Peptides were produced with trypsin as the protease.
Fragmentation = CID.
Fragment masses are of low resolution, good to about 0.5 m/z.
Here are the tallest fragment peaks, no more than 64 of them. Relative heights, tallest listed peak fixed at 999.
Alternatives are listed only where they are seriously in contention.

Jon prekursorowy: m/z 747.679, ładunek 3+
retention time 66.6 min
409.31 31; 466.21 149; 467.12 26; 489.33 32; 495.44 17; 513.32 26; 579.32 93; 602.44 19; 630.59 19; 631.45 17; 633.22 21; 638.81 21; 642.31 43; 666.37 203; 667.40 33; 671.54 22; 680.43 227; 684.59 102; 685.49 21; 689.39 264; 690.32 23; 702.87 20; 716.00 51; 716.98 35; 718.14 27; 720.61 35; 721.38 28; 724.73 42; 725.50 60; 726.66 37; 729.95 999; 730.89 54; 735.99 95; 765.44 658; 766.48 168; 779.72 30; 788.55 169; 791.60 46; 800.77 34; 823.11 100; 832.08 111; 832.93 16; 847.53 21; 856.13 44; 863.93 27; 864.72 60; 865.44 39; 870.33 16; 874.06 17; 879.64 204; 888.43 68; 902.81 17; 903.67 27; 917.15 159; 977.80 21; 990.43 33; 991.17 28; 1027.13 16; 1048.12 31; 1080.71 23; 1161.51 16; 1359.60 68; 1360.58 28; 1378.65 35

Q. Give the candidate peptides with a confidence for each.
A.
* VANDIENM[+15.9949]EEDTVVSLGFDK (confidence 99%)

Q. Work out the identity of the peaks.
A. y3 (409.31); y4 (466.21); y4 iso1 (467.12); b5 (513.32); y5 (579.32); b11²⁺ (638.81); b6 (642.31); y6 (666.37); y6 iso1 (667.40); b12-H2O²⁺ (680.43); b12²⁺ (689.39); b13-H2O²⁺ (729.95); y7 (765.44); y7 iso1 (766.48); b14²⁺ (788.55); b15-H2O²⁺ (823.11); b15²⁺ (832.08); y8-NH3 (847.53); b16-H2O²⁺ (879.64); b16²⁺ (888.43); b17²⁺ (917.15); b18²⁺ (990.43); b19²⁺ (1048.12); y10 (1080.71); b10 (1161.51); b12-H2O (1359.60)

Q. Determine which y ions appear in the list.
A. y3, y4, y5, y6, y7 and y10.